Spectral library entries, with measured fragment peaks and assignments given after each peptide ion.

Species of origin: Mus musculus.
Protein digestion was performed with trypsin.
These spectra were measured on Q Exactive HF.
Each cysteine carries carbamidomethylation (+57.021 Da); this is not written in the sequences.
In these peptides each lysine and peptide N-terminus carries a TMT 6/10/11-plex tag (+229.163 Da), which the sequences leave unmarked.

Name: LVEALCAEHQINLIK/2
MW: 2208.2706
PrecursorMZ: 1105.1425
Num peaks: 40
138.055 9
175.157 5
188.160 11
211.592 22
230.170 100 whole tag
248.181 6
266.125 8 int HQ
315.259 33 a1
343.254 60 b1
376.276 56 y1
414.327 10 a2
442.323 33 b2
489.360 27 y2
543.370 10 a3
571.365 63 b3
602.444 15 y3
614.409 6 a4
626.235 7
626.831 11 b9++
635.345 15
642.402 55 b4
690.861 16 b10++
716.487 24 y4
727.492 8 a5
739.319 6
755.486 32 b5
781.913 6
804.425 9 b12++
824.510 6
829.570 19 y5
887.525 9 a6
915.517 24 b6
957.632 10 y6
986.554 18 b7
1094.688 12 y7
1115.597 42 b8
1224.658 6 a9
1252.654 11 b9
1269.681 8
1380.715 11 b10
P(correct): 0.99

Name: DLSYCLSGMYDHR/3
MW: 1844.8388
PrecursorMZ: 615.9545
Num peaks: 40
133.043 36 imm(C(cam))
136.076 63 imm(Y)
175.119 37 y1
188.160 8
211.343 8
230.171 70 whole tag
248.181 9
294.167 8 y2-H2O
295.152 8 y2-NH3
312.178 100 y2
327.130 13
345.198 30 b1
376.276 23
380.242 27
410.166 7
429.267 26
430.287 14 a2
433.298 23
436.784 7
458.282 30 b2
472.823 7
486.319 11
517.319 12 a3
527.304 34 b3-H2O
528.335 19
545.314 100 b3
580.367 33
590.269 9 y4
599.373 23
619.378 17
680.383 22 a4
690.367 12 b4-H2O
708.378 30 b4
727.431 21
777.400 24
778.332 10 y6
831.458 14
840.414 14 a5
865.363 14 y7
868.409 16 b5
P(correct): 0.99

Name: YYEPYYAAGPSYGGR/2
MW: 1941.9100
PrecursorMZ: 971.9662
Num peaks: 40
136.076 29 imm(Y)
138.055 4
158.093 8 y1-NH3
172.108 3
175.119 12 y1
175.157 4
176.160 4
185.092 4 int PS
188.160 11
224.103 5 int GPS-H2O
230.171 100 whole tag
233.129 11 int PY-CO
242.114 4 int GPS
261.124 11 int PY
272.135 3 y3-NH3
289.162 4 y3
365.239 23 a1
376.276 4
393.234 42 b1
424.187 9 int PYY
435.199 4 y4-NH3
452.226 4 y4
528.303 13 a2
556.298 19 b2
574.305 6
619.285 4 y6-NH3
636.310 4 y6
657.345 13 a3
676.305 6 y7-NH3
685.341 23 b3
693.333 5 y7
764.370 5 y8
770.425 4
835.407 5 y9
917.462 4 a5
945.457 10 b5
1080.523 4 a6
1108.521 5 b6
1258.587 18 y12
1785.794 8
P(correct): 0.99